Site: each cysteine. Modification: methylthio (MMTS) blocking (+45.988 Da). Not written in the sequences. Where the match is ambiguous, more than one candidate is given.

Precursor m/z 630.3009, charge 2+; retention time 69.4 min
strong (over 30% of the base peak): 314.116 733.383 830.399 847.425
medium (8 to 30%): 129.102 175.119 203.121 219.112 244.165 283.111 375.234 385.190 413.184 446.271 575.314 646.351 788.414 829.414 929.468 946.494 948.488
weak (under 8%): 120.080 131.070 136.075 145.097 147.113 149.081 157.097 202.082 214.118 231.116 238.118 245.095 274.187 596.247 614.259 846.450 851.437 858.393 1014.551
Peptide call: [Gln->pyro-Glu]-QAMVNSAEATVR
Confidence in the match: 90%
Other contenders: nothing close
Chemical formula: C51H86N16O19S
Calculated monoisotopic mass: 1258.5976 Da
Bond coverage: 9 of 11
Assigned peaks:
175.119 y1
202.082 int(NS)
203.121 int(MV-CO)
214.118 int(VN)
231.116 int(MV)
274.187 y2
314.116 b3
375.234 y3
385.190 a4
413.184 b4
446.271 y4
575.314 y5
596.247 b6-H2O
614.259 b6
646.351 y6
733.383 y7
829.414 y8-H2O
830.399 y8-NH3
847.425 y8
929.468 y9-NH3
946.494 y9

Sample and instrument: Taxonomy: Marchantia polymorpha. Protease used: trypsin. The instrument was Orbitrap Exploris 480, and the fragmentation method was HCD.